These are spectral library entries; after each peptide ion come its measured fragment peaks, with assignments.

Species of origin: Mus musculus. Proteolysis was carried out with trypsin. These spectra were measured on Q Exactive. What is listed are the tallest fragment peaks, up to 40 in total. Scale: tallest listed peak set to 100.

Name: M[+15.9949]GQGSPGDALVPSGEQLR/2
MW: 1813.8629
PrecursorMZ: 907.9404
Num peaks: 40
138.055 9
168.066 3
169.098 3
171.077 3
175.119 6 y1
204.087 3
210.026 3
212.103 2
243.109 7 int. GQG
269.126 2 b3-CH4SO
270.108 6 int. PGD
316.113 7
333.123 10 b3
341.145 7 int. PGDA
342.180 3
381.176 12
413.176 2 b5-CH4SO
416.261 2 y3
459.166 3 b5-H2O
477.177 3 b5
693.327 2
769.380 7 y7-NH3
786.411 100 y7
853.125 15
885.482 21 y8
966.483 3
985.468 6
998.571 12 y9
1017.497 3
1029.473 5 b11
1069.601 16 y10
1070.587 7
1175.618 6
1184.623 3 y11
1241.636 3 y12
1338.703 34 y13
1354.694 13
1427.704 2
1482.754 8 y15
1483.752 8 y15 M+1
Confidence: 99%